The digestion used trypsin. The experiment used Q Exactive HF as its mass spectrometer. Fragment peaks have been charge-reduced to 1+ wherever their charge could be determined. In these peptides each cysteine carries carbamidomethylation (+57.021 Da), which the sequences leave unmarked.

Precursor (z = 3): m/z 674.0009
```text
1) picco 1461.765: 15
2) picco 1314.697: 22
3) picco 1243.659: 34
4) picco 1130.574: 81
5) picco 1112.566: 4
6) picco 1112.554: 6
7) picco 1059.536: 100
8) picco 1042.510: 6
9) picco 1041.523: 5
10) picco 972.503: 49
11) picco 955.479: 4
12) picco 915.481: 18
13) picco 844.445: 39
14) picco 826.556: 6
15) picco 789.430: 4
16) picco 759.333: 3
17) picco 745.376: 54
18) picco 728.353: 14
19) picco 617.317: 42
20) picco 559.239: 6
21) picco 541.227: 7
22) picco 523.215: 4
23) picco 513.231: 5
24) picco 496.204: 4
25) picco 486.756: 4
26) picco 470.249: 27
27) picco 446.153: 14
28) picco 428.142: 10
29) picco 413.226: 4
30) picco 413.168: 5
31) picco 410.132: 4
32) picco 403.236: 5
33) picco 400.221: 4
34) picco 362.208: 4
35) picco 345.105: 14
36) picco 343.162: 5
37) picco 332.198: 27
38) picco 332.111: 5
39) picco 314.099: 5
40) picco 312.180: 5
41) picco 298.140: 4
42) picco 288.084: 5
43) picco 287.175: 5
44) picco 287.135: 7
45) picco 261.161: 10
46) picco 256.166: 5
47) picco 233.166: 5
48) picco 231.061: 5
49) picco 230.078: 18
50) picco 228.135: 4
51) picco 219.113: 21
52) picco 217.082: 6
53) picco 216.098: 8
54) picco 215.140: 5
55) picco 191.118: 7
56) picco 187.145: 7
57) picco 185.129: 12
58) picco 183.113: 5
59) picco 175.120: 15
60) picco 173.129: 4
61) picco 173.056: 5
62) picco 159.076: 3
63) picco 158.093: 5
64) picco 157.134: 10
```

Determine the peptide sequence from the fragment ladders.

Precursor at m/z 674.0009 and 3+, hence neutral mass 2018.981 Da.

y ions, from the C-terminus, starting at water plus a proton (19.018):
y1 175.120: +156.102 = R
y2 312.180: +137.060 = H
y3 413.226: +101.046 = T
y4 470.249: +57.023 = G
y5 617.317: +147.068 = F
y6 745.376: +128.059 = Q
y7 844.445: +99.069 = V
y8 915.481: +71.036 = A
y9 972.503: +57.022 = G
y10 1059.536: +87.033 = S
y11 1130.574: +71.038 = A
y12 1243.659: +113.085 = L/I
y13 1314.697: +71.038 = A
y14 1461.765: +147.068 = F
Beyond the last y ion, up to the whole peptide (MH+): 558.22 = a gap of unknown composition

In the b series, reading runs from the N-terminus and begins at a proton (1.007):
b 230.078: +229.071 = a gap, perhaps D + N
b 345.105: +115.027 = D
b 446.153: +101.048 = T
b 559.239: +113.086 = L/I

Together the steps give (229.071 Da)DTLFALASGAVQFGTHR, with each open stretch written as its mass. Mass does not tell L from I, so L stands for either.

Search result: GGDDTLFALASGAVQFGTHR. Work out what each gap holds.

- GGD: calculated 229.070, observed 229.071
Calculated mass 2018.981 Da; observed 2018.981 Da.

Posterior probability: 99%
Peak assignments: int AL-CO 157.13 | y1-NH3 158.09 | int AS 159.08 | int GD 173.06 | y1 175.12 | int AL 185.13 | int TL-CO 187.15 | int FA-CO 191.12 | int TL 215.14 | int ASG 216.10 | int DT 217.08 | int FA 219.11 | int VQ 228.14 | b3 230.08 | int DD 231.06 | int LF-CO 233.17 | int ALA 256.17 | int LF 261.16 | int ASGA 287.14 | int GDD 288.08 | y2 312.18 | int DDT-H2O 314.10 | int DDT 332.11 | int LFA 332.20 | b4 345.11 | int TLF 362.21 | int FALA 403.24 | y3 413.23 | b5-H2O 428.14 | b5 446.15 | y4 470.25 | y9(2+) 486.76 | b6-H2O 541.23 | b6 559.24 | y5 617.32 | y6-NH3 728.35 | y6 745.38 | b8-H2O 759.33 | y7 844.45 | y8 915.48 | y9-NH3 955.48 | y9 972.50 | y10-H2O 1041.52 | y10-NH3 1042.51 | y10 1059.54 | y11-H2O 1112.55 | y11 1130.57 | y12 1243.66 | y13 1314.70 | y14 1461.77